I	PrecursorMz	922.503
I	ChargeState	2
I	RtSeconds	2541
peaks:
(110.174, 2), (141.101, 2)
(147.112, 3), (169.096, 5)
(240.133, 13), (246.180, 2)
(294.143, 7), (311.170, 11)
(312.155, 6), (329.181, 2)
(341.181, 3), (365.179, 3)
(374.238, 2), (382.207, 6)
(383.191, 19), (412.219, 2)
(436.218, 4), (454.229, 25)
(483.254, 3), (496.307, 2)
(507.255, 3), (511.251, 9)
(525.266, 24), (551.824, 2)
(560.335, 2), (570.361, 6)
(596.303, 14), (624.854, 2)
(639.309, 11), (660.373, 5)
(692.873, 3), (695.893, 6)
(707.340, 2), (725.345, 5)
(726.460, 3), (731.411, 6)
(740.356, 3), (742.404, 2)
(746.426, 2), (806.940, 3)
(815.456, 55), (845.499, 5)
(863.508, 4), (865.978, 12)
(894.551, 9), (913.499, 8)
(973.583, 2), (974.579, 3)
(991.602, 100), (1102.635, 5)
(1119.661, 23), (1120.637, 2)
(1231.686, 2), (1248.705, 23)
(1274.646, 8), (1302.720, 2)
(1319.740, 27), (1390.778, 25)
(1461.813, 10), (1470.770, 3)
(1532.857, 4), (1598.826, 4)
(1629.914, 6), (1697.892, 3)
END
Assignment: [Acetyl]-ATPAAAAEQPPARPVQVK [99%]
Formula: C81H134N24O25 | Calculated monoisotopic mass: 1842.9952 Da | Intensity explained: 93% | Cleavages seen: 15 of 17 | Order not shown by the fragments: P11-A12, P14-V15
Assignments:
| m/z | ion |
|---|---|
| 991.602 | y9 |
| 815.456 | y16(2+) |
| 1319.740 | y12 |
| 1390.778 | y13 |
| 454.229 | b5 |
| 525.266 | b6 |
| 1119.661 | y10 |
| 1248.705 | y11 |
| 383.191 | b4 |
| 596.303 | b7 |
| 240.133 | internal-PAA |
| 865.978 | y17(2+) |
| 311.170 | internal-PAAA |
| 1461.813 | y14 |
| 894.551 | y8 |
| 511.251 | internal-PAAAAE |
| 1274.646 | b13 |
| 913.499 | precursor-H2O(2+) |
| 294.143 | b3-H2O |
| 695.893 | y13(2+) |
| 570.361 | y5 |
| 382.207 | internal-PAAAA |
| 312.155 | b3 |
| 1629.914 | y16 |
| 731.411 | y14(2+) |
| 1102.635 | y10-NH3 |
| 660.373 | y12(2+) |
| 725.345 | b8 |
| 169.096 | internal-PA |
| 1532.857 | y15 |
| 1598.826 | b16 |
| 436.218 | b5-H2O |
| 806.940 | y16-NH3(2+) |
| 974.579 | y9-NH3 |
| 726.460 | y6 |
| 507.255 | b6-H2O |
| 365.179 | b4-H2O |
| 1697.892 | b17 |
| 341.181 | internal-TPAA |
| 147.112 | y1 |
| 1470.770 | b15 |
| 551.824 | y10-NH3(2+) |
| 496.307 | y9(2+) |
| 374.238 | y3 |
| 560.335 | y10(2+) |
| 141.101 | internal-PA-CO |
| 246.180 | y2 |
| 624.854 | y11(2+) |
| 1231.686 | y11-NH3 |
| 1302.720 | y12-NH3 |
| 707.340 | b8-H2O |

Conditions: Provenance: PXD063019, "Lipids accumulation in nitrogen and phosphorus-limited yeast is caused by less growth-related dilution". Organisms in this study: Yarrowia lipolytica and Rhodotorula toruloides. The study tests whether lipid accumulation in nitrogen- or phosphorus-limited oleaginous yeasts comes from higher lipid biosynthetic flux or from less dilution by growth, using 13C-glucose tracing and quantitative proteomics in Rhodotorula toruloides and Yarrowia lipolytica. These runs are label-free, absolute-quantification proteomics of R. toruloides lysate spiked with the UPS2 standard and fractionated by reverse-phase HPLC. Conditions of this sample: strain: IFO0880; material: cells; method: label-free data-dependent acquisition, Orbitrap Fusion Lumos. Proteins were cut into peptides with trypsin. Fragmented using HCD.